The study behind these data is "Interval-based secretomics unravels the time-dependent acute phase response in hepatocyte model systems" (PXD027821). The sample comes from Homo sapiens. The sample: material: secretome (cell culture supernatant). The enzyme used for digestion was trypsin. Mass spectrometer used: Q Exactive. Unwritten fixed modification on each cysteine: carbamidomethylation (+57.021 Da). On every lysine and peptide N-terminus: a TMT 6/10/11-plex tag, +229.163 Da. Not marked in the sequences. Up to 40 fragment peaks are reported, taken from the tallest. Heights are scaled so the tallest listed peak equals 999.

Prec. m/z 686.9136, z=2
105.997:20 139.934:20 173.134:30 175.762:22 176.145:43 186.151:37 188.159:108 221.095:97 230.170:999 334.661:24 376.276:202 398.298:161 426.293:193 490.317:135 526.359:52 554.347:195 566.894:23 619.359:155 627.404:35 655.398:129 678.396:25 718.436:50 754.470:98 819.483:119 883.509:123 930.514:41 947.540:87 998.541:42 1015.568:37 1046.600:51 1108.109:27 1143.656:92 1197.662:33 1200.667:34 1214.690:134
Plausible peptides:
1) PVQTVENK: 0.99
Modified residues: only the fixed ones
Calculated monoisotopic mass: 1371.8128 Da
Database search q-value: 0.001
Protein match: Carboxypeptidase D (CPD, O75976)
Position in protein: 1109-1116
Precursor neutral mass: 1371.813 Da
Identified fragments:
230.170,tag ion
376.276,y1
398.298,a2
426.293,b2
490.317,y2
526.359,a3
554.347,b3
619.359,y3
627.404,a4
655.398,b4
678.396,precursor-NH3(2+)
718.436,y4
754.470,b5
819.483,y5
883.509,b6
930.514,y6-NH3
947.540,y6
1046.600,y7